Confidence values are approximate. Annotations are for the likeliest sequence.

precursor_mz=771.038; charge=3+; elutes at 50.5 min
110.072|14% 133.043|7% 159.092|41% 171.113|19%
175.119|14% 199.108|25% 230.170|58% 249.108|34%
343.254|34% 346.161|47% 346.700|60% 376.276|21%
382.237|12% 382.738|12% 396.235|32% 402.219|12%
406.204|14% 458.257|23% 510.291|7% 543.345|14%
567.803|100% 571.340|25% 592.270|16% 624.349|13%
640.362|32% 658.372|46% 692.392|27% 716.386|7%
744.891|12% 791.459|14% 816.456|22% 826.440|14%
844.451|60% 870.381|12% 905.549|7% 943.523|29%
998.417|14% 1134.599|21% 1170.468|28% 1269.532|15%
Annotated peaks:
- 175.119: y1 +R
- 406.204: y4 +GSS
- 592.270: y6 +GE
- 998.417: y9 +ENY
- 1170.468: y11 +GD
- 1269.532: y12 +V
- 458.257: b2 +[+229.1629]-NN
- 571.340: b3 +I
- 658.372: b4 +S
- 844.451: b5 +W
- 943.523: b6 +V
- 640.362: b4-18
- 826.440: b5-18
- 543.345: a3
- 816.456: a5
- 159.092: imm W
- 230.170: intact tag
ID: [+229.1629]-NNISWVVVGDENYGEGSSR
Probability correct: 0.99
Modifications: a TMT 6/10/11-plex tag on the N-terminus
Cleavages seen: 11 of 18
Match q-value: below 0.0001
From protein: Aconitate hydratase, mitochondrial (aco2, Q6PEI6)
Protein's organism: Danio rerio
Neutral mass: 2310.092 Da
Order taken from the database: N1-N2, G9-D10, E11-Y13, G14-E15, G16-S18
Apparently also in the isolation window: [+229.1629]-LPHDVIDDINSGAVEC[+57.0215]PTE/3 at m/z 770.70, with y2 249.108, y3 346.161, b4 692.392, b5 791.459, b8 1134.599

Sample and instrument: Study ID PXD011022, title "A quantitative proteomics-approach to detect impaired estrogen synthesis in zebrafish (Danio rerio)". Organism(s): Danio rerio. The peptides result from digestion with trypsin. Instrument for these spectra: Q Exactive.